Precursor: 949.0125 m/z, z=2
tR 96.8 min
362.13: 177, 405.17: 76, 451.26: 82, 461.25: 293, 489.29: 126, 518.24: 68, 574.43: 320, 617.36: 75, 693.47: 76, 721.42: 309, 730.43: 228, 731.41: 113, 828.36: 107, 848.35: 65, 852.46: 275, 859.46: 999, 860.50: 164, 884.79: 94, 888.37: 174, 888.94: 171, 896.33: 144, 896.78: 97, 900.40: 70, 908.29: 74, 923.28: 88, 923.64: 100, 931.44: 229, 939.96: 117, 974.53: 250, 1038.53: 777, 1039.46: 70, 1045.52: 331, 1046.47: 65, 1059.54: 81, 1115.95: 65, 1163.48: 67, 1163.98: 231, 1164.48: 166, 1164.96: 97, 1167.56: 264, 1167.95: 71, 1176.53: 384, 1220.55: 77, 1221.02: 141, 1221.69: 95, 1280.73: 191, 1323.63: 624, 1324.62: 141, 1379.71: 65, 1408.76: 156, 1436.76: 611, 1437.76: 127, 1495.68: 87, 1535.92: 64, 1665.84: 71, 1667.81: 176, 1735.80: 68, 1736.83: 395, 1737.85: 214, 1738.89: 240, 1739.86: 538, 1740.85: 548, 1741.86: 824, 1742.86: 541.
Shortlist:
1. [+304.2071]-GVLFMADEIQSGLGR (prob. 99%)
Formula: C77[13C]7H138N20[15N]2O25S
Calculated monoisotopic mass: 1896.0100 Da
Mass error: +0.2 ppm
Matched intensity: 54%
Protein: ornithine aminotransferase (KY5_4935c, A0A291QES3)
Protein positions: 233-247
Order not shown by the fragments: G12-L13, G14-R15
Assignments:
| m/z | ion |
|---|---|
| 362.13 | b1 |
| 461.25 | b2 |
| 489.29 | y5 |
| 574.43 | b3 |
| 617.36 | y6 |
| 693.47 | a4 |
| 721.42 | b4 |
| 730.43 | y7 |
| 731.41 | y7 M+1 |
| 852.46 | b5 |
| 859.46 | y8 |
| 860.50 | y8 M+1 |
| 923.64 | b6 |
| 939.96 | p-H2O++ |
| 974.53 | y9 |
| 1038.53 | b7 |
| 1039.46 | b7 M+1 |
| 1045.52 | y10 |
| 1046.47 | y10 M+1 |
| 1167.56 | b8 |
| 1176.53 | y11 |
| 1280.73 | b9 |
| 1323.63 | y12 |
| 1324.62 | y12 M+1 |
| 1408.76 | b10 |
| 1436.76 | y13 |
| 1437.76 | y13 M+1 |
| 1495.68 | b11 |
| 1665.84 | b13 |

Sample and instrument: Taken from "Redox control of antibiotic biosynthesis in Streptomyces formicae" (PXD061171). The sample was sourced from Streptomyces formicae. Recorded for this sample: material: whole-cell biomass; medium: SFM agar; time: 5 days growth. Proteolysis was carried out with trypsin. Acquisition details: instrument Orbitrap Eclipse, fragmentation CID. Fragment tolerance: 0.5 m/z.